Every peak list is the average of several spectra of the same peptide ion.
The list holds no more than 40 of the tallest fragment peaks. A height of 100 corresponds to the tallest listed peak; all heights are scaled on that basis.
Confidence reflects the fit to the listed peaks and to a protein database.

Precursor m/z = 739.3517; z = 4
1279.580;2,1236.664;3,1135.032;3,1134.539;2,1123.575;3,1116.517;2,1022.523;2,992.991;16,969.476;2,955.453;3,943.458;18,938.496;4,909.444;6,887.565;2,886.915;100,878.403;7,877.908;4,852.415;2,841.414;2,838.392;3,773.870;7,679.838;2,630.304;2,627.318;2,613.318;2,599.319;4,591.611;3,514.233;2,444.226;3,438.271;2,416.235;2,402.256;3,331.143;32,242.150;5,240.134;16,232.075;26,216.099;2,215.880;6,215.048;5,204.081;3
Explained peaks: {"613.318": "y5", "841.414": "y7", "955.453": "y8", "1135.032": "y19²⁺", "886.915": "b17²⁺", "773.870": "y13-NH3²⁺", "240.134": "b3-H2O", "1116.517": "b12-H2O", "877.908": "b17-H2O²⁺", "878.403": "b17-NH3²⁺", "216.099": "int. SQ"}
Plausible peptides:
1. GLSQGSGVAFDN(deam)EKFAYNINNNGHMLR, 40%
2. GLSQGSGVAFDNEKFAYN(deam)INNNGHMLR, 15%
Positional isomers that this scan does not fully resolve.

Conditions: The biological material was derived from Escherichia coli. Precursors were fragmented using HCD.